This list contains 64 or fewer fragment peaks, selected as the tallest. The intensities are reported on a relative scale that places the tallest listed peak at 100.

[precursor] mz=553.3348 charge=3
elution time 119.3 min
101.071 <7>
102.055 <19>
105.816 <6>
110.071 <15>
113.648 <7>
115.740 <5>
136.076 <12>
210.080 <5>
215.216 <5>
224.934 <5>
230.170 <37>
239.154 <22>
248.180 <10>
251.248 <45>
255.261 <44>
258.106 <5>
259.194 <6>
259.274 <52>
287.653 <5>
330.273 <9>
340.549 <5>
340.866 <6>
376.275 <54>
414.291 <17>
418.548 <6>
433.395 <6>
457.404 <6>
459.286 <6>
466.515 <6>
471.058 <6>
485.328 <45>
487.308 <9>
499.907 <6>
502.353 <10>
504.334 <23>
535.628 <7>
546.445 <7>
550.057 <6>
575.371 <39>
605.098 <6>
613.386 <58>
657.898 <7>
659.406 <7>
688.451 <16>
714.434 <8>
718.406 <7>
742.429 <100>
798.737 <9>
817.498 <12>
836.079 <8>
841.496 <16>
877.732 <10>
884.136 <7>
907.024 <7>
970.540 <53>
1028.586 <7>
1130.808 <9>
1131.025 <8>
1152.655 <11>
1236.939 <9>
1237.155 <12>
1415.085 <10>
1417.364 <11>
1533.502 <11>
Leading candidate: (tmt)-LAAQEVELAQK(tmt), confident, 99%
Modifications: a TMT 6/10/11-plex tag on the N-terminus and a TMT 6/10/11-plex tag on K11
Chemical formula: C68[13C]8H130N16[15N]2O22
Calculated monoisotopic mass: 1656.9816 Da
Precursor mass error: +0.6 ppm
Cleavages seen: 9 of 10
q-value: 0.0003
Stretches of unproven order: L1-A2
Peak assignments: [(101.071, "immonium Q"), (102.055, "immonium E"), (230.170, "intact tag"), (258.106, "internal-QE"), (376.275, "y1"), (414.291, "b2"), (485.328, "b3"), (487.308, "y2-NH3"), (504.334, "y2"), (575.371, "y3"), (613.386, "b4"), (688.451, "y4"), (714.434, "a5"), (742.429, "b5"), (817.498, "y5"), (841.496, "b6"), (970.540, "b7"), (1028.586, "y7-NH3")]

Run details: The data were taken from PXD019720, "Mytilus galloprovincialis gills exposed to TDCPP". The sample was prepared from Mytilus galloprovincialis. Mediterranean mussels were exposed for 7 and 28 days to seawater (control), an acetone solvent control, or 10 µg/L of the flame retardant TDCPP, and their gill proteomes were compared. Gill protein pools from the six treatments were labelled with TMT 6-plex, with one pool per treatment in each of three multiplexed experiments. Each experiment was split into eight high-pH reversed-phase fractions. Sample details: run type: fraction series; material: gills; mixed conditions: control, solvent control (acetone) and TDCPP 10 µg/L at 7 and 28 days; extract: high pH reversed-phase peptide fraction; fraction: fraction 4. Protein digestion was performed with trypsin. Which instrument? LTQ Orbitrap Elite.